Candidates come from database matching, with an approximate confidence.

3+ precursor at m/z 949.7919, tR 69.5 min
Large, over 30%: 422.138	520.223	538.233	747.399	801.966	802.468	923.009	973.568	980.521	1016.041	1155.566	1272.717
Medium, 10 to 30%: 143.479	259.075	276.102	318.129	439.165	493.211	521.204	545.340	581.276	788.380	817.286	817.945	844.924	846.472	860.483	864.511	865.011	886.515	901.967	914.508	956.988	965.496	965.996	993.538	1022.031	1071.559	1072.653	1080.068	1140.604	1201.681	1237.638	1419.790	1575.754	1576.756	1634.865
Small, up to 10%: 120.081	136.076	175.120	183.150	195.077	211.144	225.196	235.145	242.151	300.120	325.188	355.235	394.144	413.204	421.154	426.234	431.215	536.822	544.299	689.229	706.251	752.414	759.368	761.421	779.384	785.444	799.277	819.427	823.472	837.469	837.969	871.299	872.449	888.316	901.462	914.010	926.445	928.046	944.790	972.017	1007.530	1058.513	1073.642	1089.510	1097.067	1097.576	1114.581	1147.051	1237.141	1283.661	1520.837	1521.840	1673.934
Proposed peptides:
* QM[Oxidation]YVC[Trioxidation]QADPINTFAEVLISDLREK (strong)
Modifications: oxidation on M2 and trioxidation on C5 | Formula: C122H195N31O43S2 | Precursor error: +2.5 ppm | Share of listed intensity explained: 52% | Cleavages seen: 17 of 23 | From protein: Condensin complex subunit capg-1 (capg-1, G5EFJ4) | Species: Caenorhabditis elegans | Order not shown by the fragments: Q1-M2, P9-I10, S19-D20, L21-K24
Fragment matches: 923.009 y16^2, 1016.041 y18^2, 980.521 y17^2, 538.233 b4, 747.399 y6, 973.568 y8, 520.223 b4-18, 1155.566 y20^2, 422.138 b3-17, 1272.717 y11, 860.483 y7, 521.204 b4-17, 545.340 y4, 1201.681 y10, 1080.068 y19^2, 1419.790 y12, 817.286 b6, 1634.865 y14, 817.945 y14^2, 1071.559 y19-17^2, 439.165 b3, 276.102 b2, 259.075 b2-17, 871.299 b7-17, 1007.530 y18-17^2, 421.154 b3-18, 1521.840 y13 iso1, 1520.837 y13, 325.188 internal PIN, 120.081 imm. F, 183.150 internal PI-28, 536.822 y9^2, 972.017 y17-17^2, 426.234 internal PINT, 689.229 b5, 136.076 imm. Y, 211.144 internal PI, 888.316 b7, 914.010 y16-18^2, 1147.051 y20-17^2, 799.277 b6-18

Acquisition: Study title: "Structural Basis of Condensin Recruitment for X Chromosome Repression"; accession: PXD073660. The sample comes from Caenorhabditis elegans. The sample: treatment: BS3 cross-linking; dose: 0.5 mM BS3; extract: in-gel trypsin digest of cross-linked bands. enzyme=trypsin. Measured on Orbitrap Ascend.